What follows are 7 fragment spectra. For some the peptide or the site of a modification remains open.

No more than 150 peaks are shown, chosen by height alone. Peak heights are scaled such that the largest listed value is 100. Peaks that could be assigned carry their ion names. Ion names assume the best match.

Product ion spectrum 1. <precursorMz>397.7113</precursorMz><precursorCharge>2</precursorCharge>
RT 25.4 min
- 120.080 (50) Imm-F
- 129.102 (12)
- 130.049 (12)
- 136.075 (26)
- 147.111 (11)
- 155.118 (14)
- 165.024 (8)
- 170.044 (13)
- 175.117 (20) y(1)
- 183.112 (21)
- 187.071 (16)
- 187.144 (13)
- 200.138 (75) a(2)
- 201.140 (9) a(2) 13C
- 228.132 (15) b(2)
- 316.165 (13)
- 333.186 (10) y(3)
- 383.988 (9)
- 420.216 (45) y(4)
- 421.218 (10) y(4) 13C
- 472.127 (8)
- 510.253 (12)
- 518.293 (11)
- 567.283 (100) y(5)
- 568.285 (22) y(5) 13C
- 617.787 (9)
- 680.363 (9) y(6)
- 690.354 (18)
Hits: {"NLFSSAR": 0.90}
Formula: C34H55N11O11
Protein's organism: Caenorhabditis elegans
Measured neutral mass: 793.408 Da
Residues the ladder does not order: S5-A6

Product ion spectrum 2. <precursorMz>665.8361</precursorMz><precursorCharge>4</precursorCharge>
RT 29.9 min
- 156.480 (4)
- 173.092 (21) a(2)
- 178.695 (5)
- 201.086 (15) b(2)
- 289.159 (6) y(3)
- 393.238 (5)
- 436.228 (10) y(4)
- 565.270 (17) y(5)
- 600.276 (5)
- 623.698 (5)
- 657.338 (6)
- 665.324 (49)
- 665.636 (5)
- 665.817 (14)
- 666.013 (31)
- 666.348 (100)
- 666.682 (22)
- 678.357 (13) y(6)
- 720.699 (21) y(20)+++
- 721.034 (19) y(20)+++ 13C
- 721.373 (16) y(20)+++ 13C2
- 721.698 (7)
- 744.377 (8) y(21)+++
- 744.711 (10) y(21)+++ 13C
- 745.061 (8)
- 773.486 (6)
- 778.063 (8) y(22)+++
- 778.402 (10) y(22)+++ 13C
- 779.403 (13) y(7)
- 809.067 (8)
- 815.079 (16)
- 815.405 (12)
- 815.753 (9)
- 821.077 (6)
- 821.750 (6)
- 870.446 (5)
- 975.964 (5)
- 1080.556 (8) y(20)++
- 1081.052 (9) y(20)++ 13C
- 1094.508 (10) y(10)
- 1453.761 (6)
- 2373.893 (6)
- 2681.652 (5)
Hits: {"AEQTAPLHRPLGSHADEATIEFGGR": 0.90}
Formula: C114H178N36O38
Protein's organism: Caenorhabditis elegans
Measured neutral mass: 2659.315 Da
Residues the ladder does not order: A1-E2, P6-A15, D16-A18, G23-R25

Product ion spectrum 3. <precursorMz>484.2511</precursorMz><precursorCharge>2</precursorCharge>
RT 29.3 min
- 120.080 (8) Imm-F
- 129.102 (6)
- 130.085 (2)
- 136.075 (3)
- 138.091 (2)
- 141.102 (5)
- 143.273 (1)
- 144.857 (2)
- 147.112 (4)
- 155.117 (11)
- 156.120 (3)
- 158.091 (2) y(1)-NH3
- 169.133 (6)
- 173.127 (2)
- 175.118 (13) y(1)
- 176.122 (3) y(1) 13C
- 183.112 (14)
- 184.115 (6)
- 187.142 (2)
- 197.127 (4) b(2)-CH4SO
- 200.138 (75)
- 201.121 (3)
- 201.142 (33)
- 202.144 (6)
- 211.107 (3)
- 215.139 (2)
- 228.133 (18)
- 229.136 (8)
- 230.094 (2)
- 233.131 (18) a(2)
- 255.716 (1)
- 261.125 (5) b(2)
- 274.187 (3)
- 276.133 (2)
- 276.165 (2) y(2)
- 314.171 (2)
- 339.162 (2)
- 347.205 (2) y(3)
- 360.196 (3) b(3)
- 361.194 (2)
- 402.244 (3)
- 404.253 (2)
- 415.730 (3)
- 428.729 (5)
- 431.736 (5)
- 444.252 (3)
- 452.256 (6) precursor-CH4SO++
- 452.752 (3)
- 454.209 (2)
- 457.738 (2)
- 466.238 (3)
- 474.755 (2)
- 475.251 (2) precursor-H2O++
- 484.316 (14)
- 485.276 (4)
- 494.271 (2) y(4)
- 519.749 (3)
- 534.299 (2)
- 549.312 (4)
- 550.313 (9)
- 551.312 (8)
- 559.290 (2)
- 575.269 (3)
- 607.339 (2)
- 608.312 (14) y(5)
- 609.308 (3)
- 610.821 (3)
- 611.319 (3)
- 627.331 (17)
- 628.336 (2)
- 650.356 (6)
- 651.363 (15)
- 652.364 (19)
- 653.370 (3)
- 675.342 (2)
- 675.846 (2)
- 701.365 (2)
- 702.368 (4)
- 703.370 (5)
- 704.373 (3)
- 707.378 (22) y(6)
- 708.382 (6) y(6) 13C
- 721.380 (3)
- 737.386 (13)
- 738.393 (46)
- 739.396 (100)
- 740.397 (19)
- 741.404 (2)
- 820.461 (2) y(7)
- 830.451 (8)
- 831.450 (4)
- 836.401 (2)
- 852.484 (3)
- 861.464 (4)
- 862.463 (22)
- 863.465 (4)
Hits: {"M[Oxidation]IVNFATR": 0.90}
Formula: C42H70N12O12S
Protein's organism: Caenorhabditis elegans
Measured neutral mass: 966.488 Da
Residues the ladder does not order: none

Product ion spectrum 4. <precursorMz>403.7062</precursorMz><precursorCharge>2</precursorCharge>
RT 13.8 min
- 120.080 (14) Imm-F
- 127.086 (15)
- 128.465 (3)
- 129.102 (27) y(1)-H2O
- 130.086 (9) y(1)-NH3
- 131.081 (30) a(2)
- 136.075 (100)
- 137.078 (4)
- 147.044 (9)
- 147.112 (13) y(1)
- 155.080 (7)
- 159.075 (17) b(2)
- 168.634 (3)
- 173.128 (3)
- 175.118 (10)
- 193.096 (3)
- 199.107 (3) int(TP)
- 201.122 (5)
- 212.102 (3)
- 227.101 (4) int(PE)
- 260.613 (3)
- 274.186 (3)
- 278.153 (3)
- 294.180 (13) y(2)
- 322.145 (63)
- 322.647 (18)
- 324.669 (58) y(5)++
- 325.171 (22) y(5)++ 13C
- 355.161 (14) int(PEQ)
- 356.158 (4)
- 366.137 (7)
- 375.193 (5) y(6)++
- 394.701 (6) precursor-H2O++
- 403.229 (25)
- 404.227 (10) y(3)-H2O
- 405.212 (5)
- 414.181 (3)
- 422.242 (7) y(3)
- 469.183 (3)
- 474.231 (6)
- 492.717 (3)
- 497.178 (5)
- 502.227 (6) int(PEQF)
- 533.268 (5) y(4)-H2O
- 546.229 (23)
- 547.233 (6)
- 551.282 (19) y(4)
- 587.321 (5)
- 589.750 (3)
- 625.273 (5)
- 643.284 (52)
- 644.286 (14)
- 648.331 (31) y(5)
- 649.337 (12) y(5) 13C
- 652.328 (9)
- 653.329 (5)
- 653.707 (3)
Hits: {"GTPEQFK": 0.95}
Formula: C36H55N9O12
Protein's organism: Caenorhabditis elegans
Measured neutral mass: 805.398 Da
Residues the ladder does not order: none

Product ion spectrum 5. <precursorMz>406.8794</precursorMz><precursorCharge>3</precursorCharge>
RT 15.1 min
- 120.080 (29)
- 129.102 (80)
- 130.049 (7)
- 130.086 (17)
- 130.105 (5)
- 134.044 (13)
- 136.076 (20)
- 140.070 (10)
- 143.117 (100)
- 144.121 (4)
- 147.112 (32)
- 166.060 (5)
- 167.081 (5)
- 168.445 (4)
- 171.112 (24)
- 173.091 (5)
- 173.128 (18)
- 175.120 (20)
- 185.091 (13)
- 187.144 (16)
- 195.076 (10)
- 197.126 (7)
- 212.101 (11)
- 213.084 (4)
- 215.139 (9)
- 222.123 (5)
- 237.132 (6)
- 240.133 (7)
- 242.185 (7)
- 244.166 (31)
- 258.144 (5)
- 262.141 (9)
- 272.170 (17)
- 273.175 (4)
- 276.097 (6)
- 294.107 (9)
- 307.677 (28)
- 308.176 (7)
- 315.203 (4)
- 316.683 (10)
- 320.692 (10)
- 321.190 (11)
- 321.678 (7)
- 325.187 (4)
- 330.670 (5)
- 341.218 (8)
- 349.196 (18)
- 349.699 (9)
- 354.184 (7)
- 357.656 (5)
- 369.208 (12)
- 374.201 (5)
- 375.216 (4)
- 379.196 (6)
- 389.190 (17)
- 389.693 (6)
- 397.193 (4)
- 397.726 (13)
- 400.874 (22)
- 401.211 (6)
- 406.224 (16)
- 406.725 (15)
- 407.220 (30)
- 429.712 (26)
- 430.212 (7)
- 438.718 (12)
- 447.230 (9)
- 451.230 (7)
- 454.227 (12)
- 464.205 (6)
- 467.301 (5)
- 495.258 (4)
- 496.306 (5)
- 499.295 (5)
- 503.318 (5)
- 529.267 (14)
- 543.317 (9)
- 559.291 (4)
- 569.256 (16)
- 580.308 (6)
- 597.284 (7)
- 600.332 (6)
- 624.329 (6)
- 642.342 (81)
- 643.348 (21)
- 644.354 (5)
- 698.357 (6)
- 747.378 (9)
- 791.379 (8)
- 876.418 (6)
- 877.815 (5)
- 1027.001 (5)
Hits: not identified
Measured neutral mass: 1217.616 Da

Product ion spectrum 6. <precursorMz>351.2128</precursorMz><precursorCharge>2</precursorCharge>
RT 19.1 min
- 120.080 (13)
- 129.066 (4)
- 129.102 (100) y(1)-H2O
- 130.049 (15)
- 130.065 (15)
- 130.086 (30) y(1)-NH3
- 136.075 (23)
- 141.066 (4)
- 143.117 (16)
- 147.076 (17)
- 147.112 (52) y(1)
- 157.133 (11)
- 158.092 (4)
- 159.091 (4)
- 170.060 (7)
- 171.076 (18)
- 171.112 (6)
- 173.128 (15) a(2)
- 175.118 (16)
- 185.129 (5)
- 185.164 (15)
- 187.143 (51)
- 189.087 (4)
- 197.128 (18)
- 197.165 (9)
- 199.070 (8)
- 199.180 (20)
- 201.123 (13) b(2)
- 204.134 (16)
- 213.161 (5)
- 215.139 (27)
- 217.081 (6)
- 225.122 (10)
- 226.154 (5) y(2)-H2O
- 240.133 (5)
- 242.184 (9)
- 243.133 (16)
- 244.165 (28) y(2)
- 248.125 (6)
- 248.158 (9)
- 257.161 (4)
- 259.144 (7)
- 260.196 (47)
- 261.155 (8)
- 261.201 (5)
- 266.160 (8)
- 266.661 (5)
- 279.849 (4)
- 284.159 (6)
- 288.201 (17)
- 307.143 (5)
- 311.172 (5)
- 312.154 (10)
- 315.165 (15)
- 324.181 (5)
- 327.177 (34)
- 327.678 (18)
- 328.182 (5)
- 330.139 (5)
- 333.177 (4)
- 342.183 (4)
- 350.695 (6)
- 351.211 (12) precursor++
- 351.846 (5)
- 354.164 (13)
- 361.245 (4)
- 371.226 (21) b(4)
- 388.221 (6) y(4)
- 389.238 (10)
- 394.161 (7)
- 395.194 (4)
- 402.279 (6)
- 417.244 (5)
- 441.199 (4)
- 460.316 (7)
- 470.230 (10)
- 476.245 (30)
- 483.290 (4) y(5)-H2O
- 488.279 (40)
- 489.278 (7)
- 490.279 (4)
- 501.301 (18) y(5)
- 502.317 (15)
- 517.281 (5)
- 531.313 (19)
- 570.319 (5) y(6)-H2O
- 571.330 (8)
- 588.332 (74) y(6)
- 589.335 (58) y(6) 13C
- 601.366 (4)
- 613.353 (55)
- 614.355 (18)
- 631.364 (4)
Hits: {"ISLGSPK": 0.90}
Formula: C31H56N8O10
Protein's organism: Caenorhabditis elegans
Measured neutral mass: 700.411 Da
Residues the ladder does not order: none

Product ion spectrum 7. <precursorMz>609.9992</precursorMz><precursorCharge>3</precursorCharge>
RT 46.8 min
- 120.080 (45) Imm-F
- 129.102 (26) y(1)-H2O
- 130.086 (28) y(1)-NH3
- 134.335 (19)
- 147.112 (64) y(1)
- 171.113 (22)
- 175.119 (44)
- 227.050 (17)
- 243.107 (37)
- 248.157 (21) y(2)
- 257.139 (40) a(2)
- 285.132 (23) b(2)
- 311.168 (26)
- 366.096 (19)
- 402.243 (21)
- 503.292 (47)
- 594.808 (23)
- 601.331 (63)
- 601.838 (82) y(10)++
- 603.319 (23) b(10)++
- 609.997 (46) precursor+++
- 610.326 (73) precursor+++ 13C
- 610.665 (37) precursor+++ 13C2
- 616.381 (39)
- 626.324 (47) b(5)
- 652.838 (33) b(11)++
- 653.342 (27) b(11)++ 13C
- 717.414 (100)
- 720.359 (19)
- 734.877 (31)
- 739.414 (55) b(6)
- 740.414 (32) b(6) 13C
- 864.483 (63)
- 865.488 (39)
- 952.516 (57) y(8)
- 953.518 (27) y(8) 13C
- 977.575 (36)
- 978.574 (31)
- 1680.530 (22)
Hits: {"HFVELIHPTMVYLTK": 0.99}
Formula: C87H134N20O21S
Protein's organism: Caenorhabditis elegans
Measured neutral mass: 1826.976 Da
Residues the ladder does not order: H1-F2, V3-L5, P8-M10, Y12-L13

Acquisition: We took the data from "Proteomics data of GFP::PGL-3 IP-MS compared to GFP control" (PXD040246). Species: Caenorhabditis elegans. Sample conditions: material: embryos; treatment: heat stress (26 °C); extract: GFP-Trap immunoprecipitation. Protease used: trypsin. Mass spectrometer: Orbitrap Exploris 480. Fragmentation method: HCD.